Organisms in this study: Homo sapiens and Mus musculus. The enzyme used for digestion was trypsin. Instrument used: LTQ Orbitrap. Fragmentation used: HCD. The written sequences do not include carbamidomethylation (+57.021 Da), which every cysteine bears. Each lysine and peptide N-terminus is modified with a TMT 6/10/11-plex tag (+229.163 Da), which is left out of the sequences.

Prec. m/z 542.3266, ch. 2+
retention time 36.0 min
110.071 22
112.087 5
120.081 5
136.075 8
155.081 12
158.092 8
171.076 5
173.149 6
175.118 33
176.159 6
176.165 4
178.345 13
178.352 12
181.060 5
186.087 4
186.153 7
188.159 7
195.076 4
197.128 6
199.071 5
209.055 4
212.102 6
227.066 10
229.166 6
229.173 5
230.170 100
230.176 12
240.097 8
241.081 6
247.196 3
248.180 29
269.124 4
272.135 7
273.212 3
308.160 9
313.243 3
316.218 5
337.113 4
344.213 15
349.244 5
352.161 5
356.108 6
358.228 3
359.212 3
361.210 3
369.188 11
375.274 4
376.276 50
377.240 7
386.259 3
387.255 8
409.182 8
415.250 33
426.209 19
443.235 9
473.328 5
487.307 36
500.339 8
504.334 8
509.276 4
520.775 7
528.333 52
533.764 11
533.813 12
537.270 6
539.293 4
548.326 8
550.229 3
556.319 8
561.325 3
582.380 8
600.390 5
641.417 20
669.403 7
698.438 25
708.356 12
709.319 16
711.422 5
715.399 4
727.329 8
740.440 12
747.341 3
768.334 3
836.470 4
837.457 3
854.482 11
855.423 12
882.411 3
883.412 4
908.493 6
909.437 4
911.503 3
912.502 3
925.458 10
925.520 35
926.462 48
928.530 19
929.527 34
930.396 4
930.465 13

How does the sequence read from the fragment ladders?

The precursor's neutral mass is 1082.639 Da, given m/z 542.3266 and charge 2+.

y ladder from the C-terminus, baseline water + proton = 19.018:
y1 175.118: +156.100 = R
y? 443.235: +268.117 = a gap that could be H + M
y? 556.319: +113.084 = L/I
y? 669.403: +113.084 = L/I
y? 740.440: +71.037 = A
End of the y ladder to MH+: 343.21 = N with the terminal +229.16

b ions, from the N-terminus, starting at a proton (1.007):
b1 344.213: +343.206 = N with the terminal +229.16
b2 415.250: +71.037 = A
b3 528.333: +113.083 = L/I
b4 641.417: +113.084 = L/I
b5 698.438: +57.021 = G
How far from the last b ion to MH+ minus water? 367.20 = a stretch that the mass alone does not identify

b 698.438 plus y 175.118 differs from the neutral mass plus two protons by 211.10 = a gap that could be N + P

These singly charged ions give only part of the sequence: NALLG(211.10 Da)R. Leu and Ile weigh the same, so both are written L.

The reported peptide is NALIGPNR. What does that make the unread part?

211.10 = PN (calculated 211.096)
Whole peptide: calculated 1082.640 Da, measured 1082.639.

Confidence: 99%
Annotated peaks: 175.118 = y1 | 443.235 = y4 | 556.319 = y5 | 669.403 = y6 | 740.440 = y7 | 344.213 = b1 | 415.250 = b2 | 528.333 = b3 | 641.417 = b4 | 698.438 = b5 | 158.092 = y1-NH3 | 272.135 = y2-NH3 | 369.188 = y3-NH3 | 426.209 = y4-NH3 | 539.293 = y5-NH3 | 316.218 = a1 | 387.255 = a2 | 500.339 = a3 | 533.813 = precursor-NH3++ | 269.124 = internal-GPN | 112.087 = immonium R-NH3 | 230.170 = cleaved tag